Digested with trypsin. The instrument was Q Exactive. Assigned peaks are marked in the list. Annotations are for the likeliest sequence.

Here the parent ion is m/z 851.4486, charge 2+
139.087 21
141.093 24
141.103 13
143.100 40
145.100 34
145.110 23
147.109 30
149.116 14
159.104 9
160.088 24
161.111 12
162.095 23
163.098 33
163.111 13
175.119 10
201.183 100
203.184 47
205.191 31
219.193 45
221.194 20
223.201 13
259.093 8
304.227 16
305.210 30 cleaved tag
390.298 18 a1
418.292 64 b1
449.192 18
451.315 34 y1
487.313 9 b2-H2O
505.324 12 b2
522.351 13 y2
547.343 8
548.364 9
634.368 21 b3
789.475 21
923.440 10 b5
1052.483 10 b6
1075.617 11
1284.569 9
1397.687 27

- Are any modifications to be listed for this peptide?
  Yes, report an iTRAQ 8-plex tag on the N-terminus, carbamidomethylation on C4 and an iTRAQ 8-plex tag on K9.

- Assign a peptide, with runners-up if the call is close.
  [iTRAQ8plex]-LSEC[Carbamidomethyl]EEQAK[iTRAQ8plex] (0.99)

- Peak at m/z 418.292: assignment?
  That's b1 at m/z 418.292, in other words the first residue (L), charge 1+.

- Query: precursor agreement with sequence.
  From the calculated m/z, 851.4505, an error of -2.2 ppm follows.

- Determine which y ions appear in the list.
  y1 and y2.

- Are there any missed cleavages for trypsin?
  Count: 0.